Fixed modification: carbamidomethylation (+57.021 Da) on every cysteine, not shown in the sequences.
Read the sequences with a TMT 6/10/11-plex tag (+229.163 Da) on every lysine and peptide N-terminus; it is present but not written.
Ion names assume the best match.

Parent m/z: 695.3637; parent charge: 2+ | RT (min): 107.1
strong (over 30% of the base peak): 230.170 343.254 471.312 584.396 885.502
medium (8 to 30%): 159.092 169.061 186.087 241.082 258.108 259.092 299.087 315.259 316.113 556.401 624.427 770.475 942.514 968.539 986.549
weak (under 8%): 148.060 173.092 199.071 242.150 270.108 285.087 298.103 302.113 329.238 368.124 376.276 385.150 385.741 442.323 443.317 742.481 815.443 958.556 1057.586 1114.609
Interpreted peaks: 148.060 y1, 159.092 W immonium, 173.092 int TA, 186.087 int GQ, 230.170 tag ion, 242.150 int QI, 258.108 y2-H2O, 259.092 y2-NH3, 302.113 int WD, 315.259 a1, 316.113 y3-NH3, 343.254 b1, 443.317 a2, 471.312 b2, 556.401 a3, 584.396 b3, 742.481 a4, 770.475 b4, 885.502 b5, 958.556 a6, 968.539 b6-H2O, 986.549 b6, 1057.586 b7, 1114.609 b8
Peptide call: LQIWDTAGQE 85% / LQLWDTAGQE 10%
Monoisotopic mass: 1388.7139 Da | Mass error: -0.7 ppm | Matched intensity: 84% | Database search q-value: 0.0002 | Cleavage: one end was not made by the enzyme

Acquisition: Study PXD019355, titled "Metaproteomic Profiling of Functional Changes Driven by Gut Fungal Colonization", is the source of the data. Biological source: Mus musculus. The sample: material: jejunal tissue. The enzyme used for digestion was trypsin. Mass spectrometer: Orbitrap Fusion Lumos. Fragmentation method: HCD.